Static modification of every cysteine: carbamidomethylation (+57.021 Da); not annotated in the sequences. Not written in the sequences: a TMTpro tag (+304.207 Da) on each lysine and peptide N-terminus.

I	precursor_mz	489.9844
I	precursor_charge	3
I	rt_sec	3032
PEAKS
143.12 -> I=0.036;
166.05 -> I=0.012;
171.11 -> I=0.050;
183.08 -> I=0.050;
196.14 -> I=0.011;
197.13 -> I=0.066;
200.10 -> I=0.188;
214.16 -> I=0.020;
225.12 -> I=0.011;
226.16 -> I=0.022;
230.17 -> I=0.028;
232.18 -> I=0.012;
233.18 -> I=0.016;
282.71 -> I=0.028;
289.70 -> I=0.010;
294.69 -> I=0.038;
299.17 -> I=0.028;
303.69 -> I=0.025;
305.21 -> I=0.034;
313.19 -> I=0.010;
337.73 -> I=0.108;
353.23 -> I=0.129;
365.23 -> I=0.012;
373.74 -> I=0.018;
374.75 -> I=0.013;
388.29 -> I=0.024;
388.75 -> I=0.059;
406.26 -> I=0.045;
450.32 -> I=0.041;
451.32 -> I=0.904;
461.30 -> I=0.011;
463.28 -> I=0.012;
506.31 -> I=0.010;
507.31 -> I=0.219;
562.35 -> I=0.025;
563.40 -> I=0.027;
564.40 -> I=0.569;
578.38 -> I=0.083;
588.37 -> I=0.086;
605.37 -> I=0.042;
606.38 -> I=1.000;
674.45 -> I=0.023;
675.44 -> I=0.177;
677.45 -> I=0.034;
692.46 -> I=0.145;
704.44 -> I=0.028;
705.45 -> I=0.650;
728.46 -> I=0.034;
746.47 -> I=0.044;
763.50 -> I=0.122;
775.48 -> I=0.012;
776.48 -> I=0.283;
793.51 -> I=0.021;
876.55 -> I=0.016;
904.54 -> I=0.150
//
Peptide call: TTVVAQLK
Confidence: 0.99
Molecular formula: C54[13C]14H120N12[15N]4O18
Calculated monoisotopic mass: 1466.9318 Da
Mass error: -0.3 ppm
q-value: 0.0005
Protein match: Eukaryotic translation initiation factor 3 subunit E (Eif3e, P60229)
Organism: Mus musculus
Ion assignments: y1+ = 451.32, y1++ = 226.16, y2+ = 564.40, y2++ = 282.71, y3+ = 692.46, y4+ = 763.50, b1+ = 406.26, b2+ = 507.31, b3+ = 606.38, b4+ = 705.45, b5+ = 776.48, b6+ = 904.54, y3-H2O+ = 674.45, y3-NH3+ = 675.44, y4-NH3+ = 746.47, y4-NH3++ = 373.74, b3-H2O+ = 588.37, a3+ = 578.38, a4+ = 677.45, a6+ = 876.55, int. VA-CO = 143.12, int. VA = 171.11, int. AQ = 200.10, int. VAQ = 299.17, int. AQL = 313.19, cleaved tag = 305.21

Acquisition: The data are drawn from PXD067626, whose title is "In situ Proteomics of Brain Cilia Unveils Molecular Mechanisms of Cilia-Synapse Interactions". Species sampled: Mus musculus. Conditions of this sample: extract: streptavidin-enriched biotinylated proteins; fraction: fraction 9. Protein digestion was performed with trypsin. MS2 fragmentation method: HCD.